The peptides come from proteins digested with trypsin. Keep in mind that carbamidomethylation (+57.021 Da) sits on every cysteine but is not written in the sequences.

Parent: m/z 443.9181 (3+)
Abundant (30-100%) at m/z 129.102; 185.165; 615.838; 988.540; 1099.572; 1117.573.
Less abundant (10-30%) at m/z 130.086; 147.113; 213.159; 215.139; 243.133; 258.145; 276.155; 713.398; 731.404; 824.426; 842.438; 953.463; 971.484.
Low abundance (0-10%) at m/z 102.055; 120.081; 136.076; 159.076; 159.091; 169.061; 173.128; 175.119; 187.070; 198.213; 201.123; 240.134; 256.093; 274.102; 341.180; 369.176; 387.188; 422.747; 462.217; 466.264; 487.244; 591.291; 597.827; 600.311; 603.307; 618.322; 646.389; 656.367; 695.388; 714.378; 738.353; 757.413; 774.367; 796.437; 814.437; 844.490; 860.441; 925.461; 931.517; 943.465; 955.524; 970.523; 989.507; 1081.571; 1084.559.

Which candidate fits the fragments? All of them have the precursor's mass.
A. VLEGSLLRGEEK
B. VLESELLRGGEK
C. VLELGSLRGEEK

Candidate A: VLEGSLLRGEEK.

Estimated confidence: 0.99
Annotated peaks: 147.11 is y1 | 276.16 is y2 | 462.22 is y4 | 618.32 is y5 | 731.40 is y6 | 844.49 is y7 | 422.75 is y7²⁺ | 931.52 is y8 | 466.26 is y8²⁺ | 988.54 is y9 | 1117.57 is y10 | 615.84 is y11²⁺ | 213.16 is b2 | 129.10 is y1-H2O | 130.09 is y1-NH3 | 258.15 is y2-H2O | 387.19 is y3-H2O | 600.31 is y5-H2O | 713.40 is y6-H2O | 714.38 is y6-NH3 | 970.52 is y9-H2O | 1099.57 is y10-H2O | 185.17 is a2 | 159.08 is int(EG-CO) | 169.06 is int(EG-H2O) | 173.13 is int(SL-CO) | 187.07 is int(EG) | 201.12 is int(SL) | 215.14 is int(LE-CO) | 243.13 is int(LE) | 256.09 is int(EGS-H2O) | 274.10 is int(EGS) | 102.06 is imm(E)